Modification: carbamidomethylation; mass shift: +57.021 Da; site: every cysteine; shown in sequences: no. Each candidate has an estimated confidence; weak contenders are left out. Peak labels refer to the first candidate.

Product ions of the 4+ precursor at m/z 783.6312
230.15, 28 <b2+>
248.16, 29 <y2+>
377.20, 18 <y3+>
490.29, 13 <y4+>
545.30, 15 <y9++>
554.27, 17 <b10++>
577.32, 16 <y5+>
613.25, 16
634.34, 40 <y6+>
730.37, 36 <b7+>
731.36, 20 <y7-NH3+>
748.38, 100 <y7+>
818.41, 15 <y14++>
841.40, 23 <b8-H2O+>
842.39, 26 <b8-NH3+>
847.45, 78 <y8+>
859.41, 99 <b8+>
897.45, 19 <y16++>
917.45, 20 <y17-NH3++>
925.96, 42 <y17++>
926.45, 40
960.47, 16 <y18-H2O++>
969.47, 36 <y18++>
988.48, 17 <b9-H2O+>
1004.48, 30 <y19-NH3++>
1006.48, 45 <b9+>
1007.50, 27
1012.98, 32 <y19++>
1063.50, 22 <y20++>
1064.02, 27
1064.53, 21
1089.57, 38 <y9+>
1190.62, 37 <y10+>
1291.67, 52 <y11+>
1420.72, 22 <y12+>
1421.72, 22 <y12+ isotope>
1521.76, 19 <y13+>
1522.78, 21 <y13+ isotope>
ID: TKSENGLEFTSSGSANTETTK(+114.04)VNGSLETK
Probability correct: 99%
Next best: none close
Modifications: a diglycine remnant of ubiquitin on K21
Chemical formula: C128H211N37O54
Explained intensity: 89%
Bonds covered: 21 of 28
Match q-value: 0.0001
Protein match: Non-selective voltage-gated ion channel VDAC1 (Vdac1, Q60932)
Residues: 46-74
Taxon: Mus musculus
Neutral mass: 3130.496 Da

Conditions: Source species: Mus musculus. Sample details: material: tibialis anterior muscle (pooled); extract: diGly (K-ε-GG) ubiquitin remnant peptide enrichment. Cleaved with trypsin. MS/MS on Orbitrap Fusion Lumos, fragmentation by HCD.